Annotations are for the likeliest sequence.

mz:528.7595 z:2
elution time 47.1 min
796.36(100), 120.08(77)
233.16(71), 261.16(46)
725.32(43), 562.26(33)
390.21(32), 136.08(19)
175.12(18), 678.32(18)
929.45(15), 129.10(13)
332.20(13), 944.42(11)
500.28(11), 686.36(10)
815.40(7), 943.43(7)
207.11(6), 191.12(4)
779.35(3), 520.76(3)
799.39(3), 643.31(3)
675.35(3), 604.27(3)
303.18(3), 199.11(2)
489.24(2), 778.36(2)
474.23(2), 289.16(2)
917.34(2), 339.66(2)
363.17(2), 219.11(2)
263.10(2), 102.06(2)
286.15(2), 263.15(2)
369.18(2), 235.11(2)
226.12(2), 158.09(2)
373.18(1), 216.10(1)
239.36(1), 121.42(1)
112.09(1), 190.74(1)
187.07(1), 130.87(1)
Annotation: 796.36 y_7, 120.08 imm. F, 233.16 a_2, 261.16 b_2, 725.32 y_6, 562.26 y_5, 390.21 y_3, 136.08 imm. Y, 175.12 y_1, 332.20 b_3, 943.43 y_8, 207.11 AY-CO internal, 191.12 FA-CO internal, 303.18 y_2, 778.36 y_7-H2O, 363.17 y_6(2+), 219.11 FA internal, 286.15 y_2-NH3, 235.11 AY internal, 158.09 y_1-NH3, 373.18 y_3-NH3, 216.10 SQ internal, 112.09 imm. R-NH3
Suggested sequence: LFAYGDSQR
Confidence: high, 99%
Modified residues: none; Theoretical neutral mass: 1055.5036 Da; Error: +0.8 ppm; Backbone bonds with an ion: 7 of 8; Neutral mass: 1055.504 Da; Stretches of unproven order: G5-D6

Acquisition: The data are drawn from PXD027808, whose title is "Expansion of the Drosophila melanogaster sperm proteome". organism=Drosophila melanogaster. Proteolysis: trypsin. Spectrometer: Q Exactive.